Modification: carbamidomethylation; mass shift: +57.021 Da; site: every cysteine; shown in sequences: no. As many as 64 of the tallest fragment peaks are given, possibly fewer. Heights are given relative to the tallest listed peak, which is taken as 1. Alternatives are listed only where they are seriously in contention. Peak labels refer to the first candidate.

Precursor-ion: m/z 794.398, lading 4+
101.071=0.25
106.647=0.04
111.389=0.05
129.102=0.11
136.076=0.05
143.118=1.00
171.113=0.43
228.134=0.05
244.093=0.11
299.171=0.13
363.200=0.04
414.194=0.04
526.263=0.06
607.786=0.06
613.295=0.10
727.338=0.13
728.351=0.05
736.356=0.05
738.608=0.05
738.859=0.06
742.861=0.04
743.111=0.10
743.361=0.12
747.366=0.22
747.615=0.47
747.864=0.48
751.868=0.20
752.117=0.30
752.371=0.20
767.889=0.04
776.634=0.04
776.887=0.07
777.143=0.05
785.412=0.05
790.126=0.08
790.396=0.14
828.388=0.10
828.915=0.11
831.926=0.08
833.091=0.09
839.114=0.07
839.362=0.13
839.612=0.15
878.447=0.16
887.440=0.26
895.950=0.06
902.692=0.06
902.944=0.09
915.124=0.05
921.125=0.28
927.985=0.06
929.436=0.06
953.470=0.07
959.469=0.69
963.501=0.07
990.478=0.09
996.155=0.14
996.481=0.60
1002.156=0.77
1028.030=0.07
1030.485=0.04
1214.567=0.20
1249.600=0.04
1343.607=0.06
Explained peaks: y3 +STR 363.200 | y4 +Y 526.263 | y5 +S 613.295 | y6 +N 727.338 | y7 +T 828.388 | y8 +T 929.436 | y9 +T 1030.485 | y11 +PS 1214.567 | y11(2+) 607.786 | y12 +E 1343.607 | y13(2+) +K 736.356 | y15(2+) +GK 828.915 | y16(2+) +V 878.447 | y17(2+) +V 927.985 | y18(2+) +A 963.501 | y19(2+) +E 1028.030 | y23(3+) 833.091 | y24(3+) +Y 887.440 | y25(3+) +T 921.125 | y26(3+) +D 959.469 | y27(3+) +Q 1002.156 | y27(4+) 751.868 | y28(4+) +V 776.634 | b2 +AV 171.113 | b3 +Q 299.171 | b4 +D 414.194 | a2 143.118 | int. VQ 228.134 | int. QD 244.093 | imm(Q) 101.071 | imm(Y) 136.076 | y27(4+) isotope 752.117 | y27(4+) 2nd isotope 752.371 | y28(4+) isotope 776.887 | y28(4+) 2nd isotope 777.143
Likeliest peptide: AVQDTYENAKEAVVGKKEPSTTTNSYSTR (99%)
Mods: none; Monoisotopic mass: 3173.5477 Da; Matched intensity: 63%; Order not fixed by the main ion series: E7-K10, G15-K16, P19-S20, S27-R29

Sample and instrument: Proteolysis was carried out with trypsin. Fragmentation: HCD; instrument: Orbitrap Exploris 480.